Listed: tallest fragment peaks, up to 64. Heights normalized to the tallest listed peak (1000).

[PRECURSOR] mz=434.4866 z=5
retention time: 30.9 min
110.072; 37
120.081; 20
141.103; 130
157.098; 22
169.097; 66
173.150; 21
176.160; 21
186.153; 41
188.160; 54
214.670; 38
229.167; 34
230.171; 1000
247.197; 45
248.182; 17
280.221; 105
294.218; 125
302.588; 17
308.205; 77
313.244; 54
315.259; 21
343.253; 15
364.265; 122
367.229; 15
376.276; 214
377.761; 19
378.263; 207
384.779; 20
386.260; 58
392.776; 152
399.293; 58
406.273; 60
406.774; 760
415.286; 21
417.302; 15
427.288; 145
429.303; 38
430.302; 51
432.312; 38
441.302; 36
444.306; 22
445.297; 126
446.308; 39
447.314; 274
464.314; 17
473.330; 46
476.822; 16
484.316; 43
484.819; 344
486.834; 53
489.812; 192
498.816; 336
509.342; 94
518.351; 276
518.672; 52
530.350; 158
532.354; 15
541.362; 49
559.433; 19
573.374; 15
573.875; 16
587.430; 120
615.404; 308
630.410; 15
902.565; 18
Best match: [TMT6plex]-K[TMT6plex]PAGPSISK[TMT6plex]PAAK[TMT6plex] (confident, 99%)
Calculated monoisotopic mass: 2167.3864 Da
Mass error: +4.7 ppm
Share of listed intensity explained: 71%
Protein: Myosin light chain 6B (Myl6b, Q8CI43)
Organism: Mus musculus
Assigned peaks: 376.276 (y1) | 447.314 (y2) | 518.351 (y3) | 615.404 (y4) | 308.205 (y4++) | 486.834 (y5++) | 530.350 (y6++) | 630.410 (y8++) | 587.430 (b1) | 294.218 (b1++) | 378.263 (b3++) | 406.774 (b4++) | 498.816 (b6++) | 518.672 (b9+++) | 429.303 (y2-H2O) | 489.812 (b6-H2O++) | 559.433 (a1) | 141.103 (int(PA-CO)) | 169.097 (int(PA)) | 417.302 (int(SK[TMT6plex]-CO)) | 427.288 (int(SK[TMT6plex]-H2O)) | 445.297 (int(SK[TMT6plex])) | 230.171 (whole tag)

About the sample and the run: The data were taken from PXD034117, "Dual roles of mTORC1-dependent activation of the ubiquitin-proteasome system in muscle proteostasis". Sample source (organism): Mus musculus. Experimental condition: material: skeletal muscle. Proteolysis: trypsin. MS instrument: Q Exactive HF.